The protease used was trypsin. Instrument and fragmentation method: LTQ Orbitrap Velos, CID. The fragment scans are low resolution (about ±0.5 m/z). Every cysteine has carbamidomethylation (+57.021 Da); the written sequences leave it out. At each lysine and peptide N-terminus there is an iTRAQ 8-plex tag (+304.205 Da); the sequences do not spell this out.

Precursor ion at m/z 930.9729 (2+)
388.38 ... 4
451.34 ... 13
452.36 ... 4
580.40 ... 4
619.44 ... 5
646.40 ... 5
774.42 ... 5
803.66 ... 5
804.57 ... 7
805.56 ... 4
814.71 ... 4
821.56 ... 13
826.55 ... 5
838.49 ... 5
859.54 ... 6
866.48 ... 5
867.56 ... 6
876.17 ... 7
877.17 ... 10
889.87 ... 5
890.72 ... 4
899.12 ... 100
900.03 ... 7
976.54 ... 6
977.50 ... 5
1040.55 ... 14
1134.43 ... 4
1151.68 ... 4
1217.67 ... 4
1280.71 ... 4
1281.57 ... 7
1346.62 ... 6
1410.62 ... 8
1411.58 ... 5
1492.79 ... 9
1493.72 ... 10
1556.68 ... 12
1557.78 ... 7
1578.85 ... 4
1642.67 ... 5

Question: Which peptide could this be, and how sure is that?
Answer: M[Oxidation]EEQSDQLEK [high]

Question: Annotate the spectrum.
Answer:
y1: 451.34
y2: 580.40
y4-18: 803.66
y4-17: 804.57
y4-17 M+1: 805.56
y4: 821.56
b4: 838.49
b6: 1040.55
y7: 1151.68
y8: 1280.71
b8: 1281.57
b9: 1410.62
b9 M+1: 1411.58

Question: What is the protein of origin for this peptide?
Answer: Huntingtin-interacting protein 1-related protein (Hip1r, Q99PW9, Rattus norvegicus), residues 519 to 528; it is shared, with other genes numbering 1.

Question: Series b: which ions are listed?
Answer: b4, b6, b8 and b9.